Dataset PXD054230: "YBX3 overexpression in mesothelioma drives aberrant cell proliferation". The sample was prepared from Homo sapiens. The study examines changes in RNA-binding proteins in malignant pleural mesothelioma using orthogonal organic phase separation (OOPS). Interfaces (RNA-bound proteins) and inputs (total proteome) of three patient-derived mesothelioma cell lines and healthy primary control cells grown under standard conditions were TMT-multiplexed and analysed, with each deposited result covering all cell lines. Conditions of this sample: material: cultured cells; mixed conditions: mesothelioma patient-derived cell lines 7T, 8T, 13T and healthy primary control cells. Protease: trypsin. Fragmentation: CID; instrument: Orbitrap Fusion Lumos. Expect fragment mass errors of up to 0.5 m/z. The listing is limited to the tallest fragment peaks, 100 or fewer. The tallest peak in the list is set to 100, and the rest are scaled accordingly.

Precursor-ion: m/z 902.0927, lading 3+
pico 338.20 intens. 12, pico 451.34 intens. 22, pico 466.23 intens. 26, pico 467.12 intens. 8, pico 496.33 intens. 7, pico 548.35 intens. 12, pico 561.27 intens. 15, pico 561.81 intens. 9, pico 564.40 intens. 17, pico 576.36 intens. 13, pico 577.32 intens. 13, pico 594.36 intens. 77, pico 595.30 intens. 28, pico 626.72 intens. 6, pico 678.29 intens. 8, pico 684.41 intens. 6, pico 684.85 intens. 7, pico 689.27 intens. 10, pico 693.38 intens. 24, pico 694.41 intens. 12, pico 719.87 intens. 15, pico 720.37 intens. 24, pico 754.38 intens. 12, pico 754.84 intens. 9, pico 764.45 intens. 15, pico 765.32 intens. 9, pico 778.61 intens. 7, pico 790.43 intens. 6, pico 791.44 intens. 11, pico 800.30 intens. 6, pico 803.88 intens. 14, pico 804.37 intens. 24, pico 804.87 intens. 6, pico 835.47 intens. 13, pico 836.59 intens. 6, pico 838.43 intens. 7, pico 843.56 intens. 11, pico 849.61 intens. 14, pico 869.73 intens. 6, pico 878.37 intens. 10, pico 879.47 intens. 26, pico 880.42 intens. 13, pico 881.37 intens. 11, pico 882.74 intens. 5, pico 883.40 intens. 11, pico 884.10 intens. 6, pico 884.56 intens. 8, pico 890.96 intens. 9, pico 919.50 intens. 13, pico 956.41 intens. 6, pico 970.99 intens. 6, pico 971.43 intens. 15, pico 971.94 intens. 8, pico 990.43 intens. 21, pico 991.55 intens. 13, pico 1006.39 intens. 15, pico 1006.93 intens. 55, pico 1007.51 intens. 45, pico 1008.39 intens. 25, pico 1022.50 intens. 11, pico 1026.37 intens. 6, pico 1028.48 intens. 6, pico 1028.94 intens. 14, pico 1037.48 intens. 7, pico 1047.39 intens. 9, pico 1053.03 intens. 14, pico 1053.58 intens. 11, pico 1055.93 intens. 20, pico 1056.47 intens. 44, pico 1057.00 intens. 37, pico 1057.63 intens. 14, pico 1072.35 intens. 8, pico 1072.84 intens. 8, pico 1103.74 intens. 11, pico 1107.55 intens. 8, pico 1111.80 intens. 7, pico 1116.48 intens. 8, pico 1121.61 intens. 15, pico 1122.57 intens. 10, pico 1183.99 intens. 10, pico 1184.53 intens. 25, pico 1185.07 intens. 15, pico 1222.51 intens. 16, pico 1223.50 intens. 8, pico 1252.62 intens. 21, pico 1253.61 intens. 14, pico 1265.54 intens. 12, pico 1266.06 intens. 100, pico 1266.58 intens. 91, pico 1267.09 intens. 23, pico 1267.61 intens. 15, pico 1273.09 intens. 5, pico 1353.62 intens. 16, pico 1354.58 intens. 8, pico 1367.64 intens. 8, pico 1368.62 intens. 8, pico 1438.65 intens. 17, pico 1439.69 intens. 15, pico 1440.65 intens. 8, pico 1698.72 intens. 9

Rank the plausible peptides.
[TMTpro]-DGVLTEAMMDAC[Carbamidomethyl]VQDAVQQYR (firm, 99%)

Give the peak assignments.
ion	m/z
y2	338.20
y3	466.23
y3 isotope	467.12
a3	548.35
b3	576.36
y4	594.36
y4 isotope	595.30
b10++	684.41
b4	689.27
y5	693.38
y5 isotope	694.41
b11++	719.87
y6	764.45
y6 isotope	765.32
b5	790.43
b13++	849.61
y7	879.47
y7 isotope	880.42
b6	919.50
b15++	971.43
y8-NH3 or b7	990.43
b16++	1006.93
y8	1007.51
b17++	1056.47
b8	1121.61
b8 isotope	1122.57
b19++	1184.53
b9	1252.62
b9 isotope	1253.61
b20++	1266.06
y10	1266.58
b10	1367.64
b10 isotope	1368.62
b11	1438.65
b11 isotope	1439.69